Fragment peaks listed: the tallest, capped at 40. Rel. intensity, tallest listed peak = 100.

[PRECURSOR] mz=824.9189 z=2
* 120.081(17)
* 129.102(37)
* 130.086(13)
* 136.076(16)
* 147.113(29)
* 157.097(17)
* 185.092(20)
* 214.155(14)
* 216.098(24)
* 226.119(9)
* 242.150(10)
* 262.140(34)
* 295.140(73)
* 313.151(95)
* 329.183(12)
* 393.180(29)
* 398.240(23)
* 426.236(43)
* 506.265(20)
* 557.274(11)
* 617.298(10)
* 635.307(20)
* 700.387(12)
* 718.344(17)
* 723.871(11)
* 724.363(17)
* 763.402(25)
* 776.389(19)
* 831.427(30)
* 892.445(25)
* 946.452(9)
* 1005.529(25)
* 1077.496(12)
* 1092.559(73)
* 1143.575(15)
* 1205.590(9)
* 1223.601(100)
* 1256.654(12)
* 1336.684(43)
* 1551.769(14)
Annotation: 147.113 [y1], 262.140 [y2], 393.180 [y3], 506.265 [y4], 635.307 [y5], 763.402 [y6], 892.445 [y7], 1005.529 [y8], 1092.559 [y9], 1223.601 [y10], 1336.684 [y11], 1551.769 [y13], 776.389 [y13++], 185.092 [b2], 313.151 [b3], 426.236 [b4], 557.274 [b5], 1143.575 [b10], 1256.654 [b11], 129.102 [y1-H2O], 130.086 [y1-NH3], 617.298 [y5-H2O], 1205.590 [y10-H2O], 723.871 [y12-H2O++], 724.363 [y12-NH3++], 295.140 [b3-H2O], 157.097 [a2], 398.240 [a4], 214.155 [QI-CO internal], 216.098 [SQ internal], 242.150 [QI internal], 329.183 [SQI internal]
Interpretation: PSQIMSLEKEIMDK (99%)
Matched intensity: 88%
Species: Homo sapiens
Neutral mass: 1647.823 Da
Peptide ends: one end was not made by the enzyme

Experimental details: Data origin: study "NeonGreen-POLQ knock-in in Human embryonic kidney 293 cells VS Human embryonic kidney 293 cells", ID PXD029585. The specimen is from Homo sapiens. Recorded for this sample: strain: HEK-293T; material: nuclear extract; extract: mNeonGreen-Trap immunoprecipitation. Digestion of the proteins employed trypsin. Instrument: Orbitrap Exploris 480 (fragmentation by HCD).